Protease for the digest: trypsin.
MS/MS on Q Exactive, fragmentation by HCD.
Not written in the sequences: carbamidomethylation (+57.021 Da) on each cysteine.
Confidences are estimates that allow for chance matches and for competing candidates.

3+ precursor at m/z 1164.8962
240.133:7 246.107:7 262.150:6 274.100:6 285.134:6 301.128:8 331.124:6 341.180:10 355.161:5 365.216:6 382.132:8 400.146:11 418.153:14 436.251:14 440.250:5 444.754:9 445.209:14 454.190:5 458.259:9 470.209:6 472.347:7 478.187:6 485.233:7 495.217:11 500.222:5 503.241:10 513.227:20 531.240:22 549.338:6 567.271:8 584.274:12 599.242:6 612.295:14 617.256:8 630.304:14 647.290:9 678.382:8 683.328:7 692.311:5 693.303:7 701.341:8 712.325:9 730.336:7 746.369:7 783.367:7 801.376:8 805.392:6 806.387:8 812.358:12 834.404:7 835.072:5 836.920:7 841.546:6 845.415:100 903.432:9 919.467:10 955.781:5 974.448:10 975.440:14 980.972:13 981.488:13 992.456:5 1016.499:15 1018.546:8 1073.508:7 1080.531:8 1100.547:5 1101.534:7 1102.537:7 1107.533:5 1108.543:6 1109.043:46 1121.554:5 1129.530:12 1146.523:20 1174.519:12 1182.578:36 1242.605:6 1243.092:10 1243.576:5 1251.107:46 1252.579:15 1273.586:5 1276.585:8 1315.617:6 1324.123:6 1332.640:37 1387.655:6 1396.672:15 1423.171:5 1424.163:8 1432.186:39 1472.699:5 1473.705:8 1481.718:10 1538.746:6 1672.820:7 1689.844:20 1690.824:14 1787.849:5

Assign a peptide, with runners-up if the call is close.
GDTGSLVAQYHFGQAGVDSLRPYVEGGFGHQSR
Confidence in the match: 99%
Lower-ranked matches: none

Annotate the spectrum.
262.150 is y2 +SR, 845.415 is y8, 974.448 is y9 +E, 1073.508 is y10 +V, 1689.844 is y15, 980.972 is y18(2+) +GVD, 1016.499 is y19(2+) +A, 1109.043 is y21(2+) +GQ, 1182.578 is y22(2+) +F, 1251.107 is y23(2+) +H, 1332.640 is y24(2+) +Y, 1396.672 is y25(2+) +Q, 1432.186 is y26(2+) +A, 1481.718 is y27(2+) +V, 274.100 is b3 +GDT, 331.124 is b4 +G, 418.153 is b5 +S, 531.240 is b6 +L, 630.304 is b7 +V, 701.341 is b8 +A, 992.456 is b10 +QY, 1129.530 is b11 +H, 1276.585 is b12 +F, 1080.531 is b21(2+), 567.271 is y5-NH3, 1472.699 is y13-NH3, 1672.820 is y15-NH3, 836.920 is y15-NH3(2+), 1787.849 is y16-NH3, 1100.547 is y21-NH3(2+), 1242.605 is y23-NH3(2+), 1324.123 is y24-NH3(2+), 1387.655 is y25-H2O(2+), 1423.171 is y26-H2O(2+), 400.146 is b5-H2O, 513.227 is b6-H2O, 612.295 is b7-H2O, 683.328 is b8-H2O, 975.440 is b10-NH3, 1315.617 is b13-H2O, 246.107 is a3, 503.241 is a6, 1101.534 is a11, 285.134 is internal HF, 301.128 is internal YH, 500.222 is internal AQYH, 1102.537 is a11 iso1, 1473.705 is y13-NH3 iso1

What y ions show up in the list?
y2, y8, y9, y10, y15, y18, y19, y21, y22, y23, y24, y25, y26 and y27.

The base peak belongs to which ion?
Assignment for m/z 845.415: y8, i.e. the last 8 residues (GGFGHQSR), charge 1+.

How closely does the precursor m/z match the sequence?
Using the theoretical m/z of 1164.8942, one obtains an error of +1.7 ppm.

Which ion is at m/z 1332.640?
The ion at m/z 1332.640 is y24(2+), corresponding to the last 24 residues (YHFGQAGVDSLRPYVEGGFGHQSR), charge 2+.